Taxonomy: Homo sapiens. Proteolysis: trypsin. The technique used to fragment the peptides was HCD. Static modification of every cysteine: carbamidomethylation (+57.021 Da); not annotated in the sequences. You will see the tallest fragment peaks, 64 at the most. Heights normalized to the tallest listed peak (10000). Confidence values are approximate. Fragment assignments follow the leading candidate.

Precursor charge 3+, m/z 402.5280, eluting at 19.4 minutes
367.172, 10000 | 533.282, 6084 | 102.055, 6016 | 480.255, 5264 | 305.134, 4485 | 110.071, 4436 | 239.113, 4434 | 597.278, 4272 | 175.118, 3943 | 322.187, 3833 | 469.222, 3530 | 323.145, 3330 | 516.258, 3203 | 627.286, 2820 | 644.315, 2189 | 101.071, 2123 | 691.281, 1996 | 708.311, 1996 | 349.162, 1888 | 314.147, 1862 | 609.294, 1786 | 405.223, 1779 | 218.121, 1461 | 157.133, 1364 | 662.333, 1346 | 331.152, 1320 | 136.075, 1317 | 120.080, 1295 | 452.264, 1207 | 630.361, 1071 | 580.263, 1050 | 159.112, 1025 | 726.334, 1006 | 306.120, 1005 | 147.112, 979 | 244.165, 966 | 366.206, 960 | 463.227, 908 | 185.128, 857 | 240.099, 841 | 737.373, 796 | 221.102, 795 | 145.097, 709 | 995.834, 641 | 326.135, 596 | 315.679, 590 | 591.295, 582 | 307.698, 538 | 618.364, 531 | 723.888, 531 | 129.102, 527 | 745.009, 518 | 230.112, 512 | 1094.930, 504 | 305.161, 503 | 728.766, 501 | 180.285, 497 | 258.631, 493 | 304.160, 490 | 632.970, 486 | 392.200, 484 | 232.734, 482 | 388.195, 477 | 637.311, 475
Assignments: y1+ +R 175.118, y2+ +F 322.187, y3+ +M(+15.99) 469.222, y4+ +Q 597.278, b2+ +HT 239.113, b3+ +Q 367.172, b4+ +L 480.255, b5+ +E 609.294, y2-NH3+ 305.161, y3-CH4SO+ 405.223, y4-CH4SO+ 533.282, y5-H2O+ 708.311, b2-H2O+ 221.102, b3-H2O+ 349.162, b4-NH3+ 463.227, a4+ 452.264, internal-TQ 230.112, Imm-Q 101.071, Imm-E 102.055, Imm-H 110.071, Imm-F 120.080
Peptide candidates:
1. HTQLEQM(+15.99)FR | 0.99
Modifications: oxidation on M7 | Calculated mass: 1204.5659 Da | Precursor error: -3.1 ppm | Protein: Ribosome maturation protein SBDS (SBDS, Q9Y3A5) | Protein positions: 101-109 | Organism: Homo sapiens | Order not shown by the fragments: H1-T2